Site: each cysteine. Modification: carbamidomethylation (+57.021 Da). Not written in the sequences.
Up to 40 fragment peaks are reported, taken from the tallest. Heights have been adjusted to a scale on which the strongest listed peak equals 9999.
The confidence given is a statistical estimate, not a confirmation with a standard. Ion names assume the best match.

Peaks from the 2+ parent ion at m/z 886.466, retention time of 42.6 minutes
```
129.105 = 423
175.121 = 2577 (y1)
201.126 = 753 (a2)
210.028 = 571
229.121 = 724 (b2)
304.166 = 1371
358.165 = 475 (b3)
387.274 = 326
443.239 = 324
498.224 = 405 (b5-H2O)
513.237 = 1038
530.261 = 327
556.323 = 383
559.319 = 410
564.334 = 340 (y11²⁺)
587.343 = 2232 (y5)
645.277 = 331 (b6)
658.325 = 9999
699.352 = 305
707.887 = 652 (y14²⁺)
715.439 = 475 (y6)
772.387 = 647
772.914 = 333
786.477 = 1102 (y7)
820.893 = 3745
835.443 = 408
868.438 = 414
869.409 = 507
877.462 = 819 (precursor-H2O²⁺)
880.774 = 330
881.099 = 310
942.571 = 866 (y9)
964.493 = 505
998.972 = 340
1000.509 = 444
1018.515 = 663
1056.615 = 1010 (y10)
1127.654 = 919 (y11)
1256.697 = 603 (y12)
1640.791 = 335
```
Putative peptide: DLESAEANGVAKPMLAR - 99%
PTMs: none | Chemical formula: C74H126N22O26S | Calculated monoisotopic mass: 1770.8934 Da | Bond coverage: 10 of 16 | Organism: Brochothrix thermosphacta | Order taken from the database: D1-L2, S4-A5, G9-V10, P13-A16
Another precursor seems to contribute: GSESVKTETVPPTDEHEADFDIVR, 3+, precursor 886.77. Ions: 387.274 y3, 835.443 y7, 964.493 y8, 1018.515 b10

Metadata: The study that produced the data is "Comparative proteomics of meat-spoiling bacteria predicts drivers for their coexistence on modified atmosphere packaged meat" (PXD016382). Experimental condition: material: bacterial cells; medium: meat simulation medium; time: exponential growth phase. Proteolytic enzyme: trypsin. MS2 spectra: HCD, acquired on Q Exactive HF-X.